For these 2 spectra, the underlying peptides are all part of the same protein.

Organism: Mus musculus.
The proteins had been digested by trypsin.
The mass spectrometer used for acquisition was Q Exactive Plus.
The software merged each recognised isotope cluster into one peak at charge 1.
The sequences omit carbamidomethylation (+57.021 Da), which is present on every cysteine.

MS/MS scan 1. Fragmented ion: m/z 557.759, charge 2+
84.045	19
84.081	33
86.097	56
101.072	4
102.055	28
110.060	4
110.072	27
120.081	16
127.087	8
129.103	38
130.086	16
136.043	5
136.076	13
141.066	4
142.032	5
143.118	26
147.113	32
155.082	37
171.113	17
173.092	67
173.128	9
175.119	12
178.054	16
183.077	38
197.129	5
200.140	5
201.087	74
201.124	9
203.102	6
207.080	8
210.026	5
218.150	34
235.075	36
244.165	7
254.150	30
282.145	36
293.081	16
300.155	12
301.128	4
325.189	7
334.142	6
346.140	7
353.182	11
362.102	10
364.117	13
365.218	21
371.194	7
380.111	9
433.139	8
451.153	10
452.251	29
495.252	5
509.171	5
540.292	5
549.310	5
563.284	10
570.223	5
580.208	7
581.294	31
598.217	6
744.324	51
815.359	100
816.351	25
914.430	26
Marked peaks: y1 +K at 147.113 | y2 +A at 218.150 | y3 +F at 365.218 | y4 +S at 452.251 | y5 +E at 581.294 | y6 +M[+31.9898] at 744.324 | y7 +A at 815.359 | y8 +V at 914.430 | b2 +EA at 201.087 | b3 +V at 300.155 | b4 +A at 371.194 | y1-18 at 129.103 | y1-17 at 130.086 | y2-18 at 200.140 | y2-17 at 201.124 | y5-18 at 563.284 | b2-18 at 183.077 | b3-18 at 282.145 | b4-18 at 353.182 | a1 at 102.055 | a2 at 173.092 | internal-AV-28 at 143.118 | internal-AV at 171.113 | internal-AM[+31.9898]-28 at 207.080 | internal-AM[+31.9898] at 235.075 | internal-M[+31.9898]E at 293.081 | internal-VAM[+31.9898] at 334.142 | internal-M[+31.9898]ES-18 at 362.102 | internal-AM[+31.9898]E at 364.117 | internal-M[+31.9898]ES at 380.111 | internal-AM[+31.9898]ES at 451.153 | imm. E-18 at 84.045 | imm. K-17 at 84.081 | imm. F at 120.081
Possible sequences:
1) EAVAM[+31.9898]ESFAK (prob. 0.90)

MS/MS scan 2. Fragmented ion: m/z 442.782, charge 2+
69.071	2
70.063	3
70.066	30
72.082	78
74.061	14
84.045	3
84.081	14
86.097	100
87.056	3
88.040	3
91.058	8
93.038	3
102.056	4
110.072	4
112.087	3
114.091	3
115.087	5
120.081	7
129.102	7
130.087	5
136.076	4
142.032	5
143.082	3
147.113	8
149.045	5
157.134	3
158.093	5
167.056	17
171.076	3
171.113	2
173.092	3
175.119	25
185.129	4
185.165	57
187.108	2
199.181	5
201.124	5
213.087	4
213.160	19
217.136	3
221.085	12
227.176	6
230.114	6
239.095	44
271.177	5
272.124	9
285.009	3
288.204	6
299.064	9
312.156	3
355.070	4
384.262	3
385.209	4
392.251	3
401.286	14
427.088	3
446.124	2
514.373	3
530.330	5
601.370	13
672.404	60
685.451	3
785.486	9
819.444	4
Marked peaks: y1 +R at 175.119 | y2 +L at 288.204 | y3 +L at 401.286 | y4 +E at 530.330 | y5 +A at 601.370 | y6 +A at 672.404 | y7 +L at 785.486 | b2 +VL at 213.160 | y1-17 at 158.093 | y2-17 at 271.177 | y3-17 at 384.262 | a2 at 185.165 | internal-AA-28 at 115.087 | internal-AA at 143.082 | internal-LA-28 at 157.134 | internal-LA at 185.129 | internal-LL-28 at 199.181 | internal-LL at 227.176 | internal-AAE at 272.124 | internal-LAAE at 385.209 | imm. V at 72.082 | imm. E-18 at 84.045 | imm. L/I at 86.097 | imm. E at 102.056 | imm. R-17 at 112.087
Possible sequences:
1) VLAAELLR (prob. 0.99)

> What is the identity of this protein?
T-complex protein 1 subunit beta (Cct2, P80314).

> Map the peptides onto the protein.
VLAAELLR (104-111), EAVAMESFAK (432-441).

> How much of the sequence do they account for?
18 out of 535 residues (3%).